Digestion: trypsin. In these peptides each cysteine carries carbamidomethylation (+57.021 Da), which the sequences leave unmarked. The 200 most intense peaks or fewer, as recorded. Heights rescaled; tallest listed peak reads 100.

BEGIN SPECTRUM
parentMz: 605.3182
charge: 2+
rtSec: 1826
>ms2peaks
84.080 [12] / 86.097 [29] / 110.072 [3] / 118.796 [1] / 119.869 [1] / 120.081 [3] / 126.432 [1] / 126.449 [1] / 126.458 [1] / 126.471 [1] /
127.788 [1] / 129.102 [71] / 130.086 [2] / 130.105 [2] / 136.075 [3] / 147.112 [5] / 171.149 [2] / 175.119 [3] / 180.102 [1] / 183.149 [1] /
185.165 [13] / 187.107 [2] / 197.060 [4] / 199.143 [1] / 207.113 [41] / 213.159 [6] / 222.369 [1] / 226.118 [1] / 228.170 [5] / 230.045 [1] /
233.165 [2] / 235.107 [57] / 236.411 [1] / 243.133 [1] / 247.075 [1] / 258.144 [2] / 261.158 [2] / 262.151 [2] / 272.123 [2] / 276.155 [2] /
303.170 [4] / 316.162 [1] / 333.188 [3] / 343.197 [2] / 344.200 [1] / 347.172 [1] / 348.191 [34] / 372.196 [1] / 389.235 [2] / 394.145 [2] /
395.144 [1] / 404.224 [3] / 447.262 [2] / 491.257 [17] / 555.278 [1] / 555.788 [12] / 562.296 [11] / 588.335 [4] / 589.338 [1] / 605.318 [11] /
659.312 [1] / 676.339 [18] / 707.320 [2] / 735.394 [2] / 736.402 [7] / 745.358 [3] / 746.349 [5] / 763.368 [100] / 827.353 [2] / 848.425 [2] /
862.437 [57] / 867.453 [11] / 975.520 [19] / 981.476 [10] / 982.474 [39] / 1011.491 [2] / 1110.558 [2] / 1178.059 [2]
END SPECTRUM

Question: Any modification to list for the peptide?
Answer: No modification to report.

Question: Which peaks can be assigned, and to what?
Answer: 175.119 [y1 +R], 262.151 [y2 +S], 333.188 [y3 +A], 404.224 [y4 +A], 491.257 [y5 +S], 562.296 [y6 +A], 676.339 [y7 +N], 763.368 [y8 +S], 862.437 [y9 +V], 975.520 [y10 +L], 235.107 [b2 +SF], 348.191 [b3 +L], 447.262 [b4 +V], 316.162 [y3-NH3], 659.312 [y7-NH3], 745.358 [y8-H2O], 746.349 [y8-NH3], 207.113 [a2], 605.318 [prec^2+], 185.165 [int LV-CO], 187.107 [int VS], 213.159 [int LV], 233.165 [int FL-CO], 261.158 [int FL], 86.097 [immonium L/I], 120.081 [immonium F]

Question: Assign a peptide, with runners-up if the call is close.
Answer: SFLVSNASAASR
Reliability: 90%

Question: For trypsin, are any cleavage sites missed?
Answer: None were missed.

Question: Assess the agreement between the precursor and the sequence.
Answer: The mass error is +5.7 ppm, as the calculated m/z is 605.3148.

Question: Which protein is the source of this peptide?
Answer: Senescence domain-containing protein (SMACR_00747, A0A8S8ZV82), residues 267 to 278.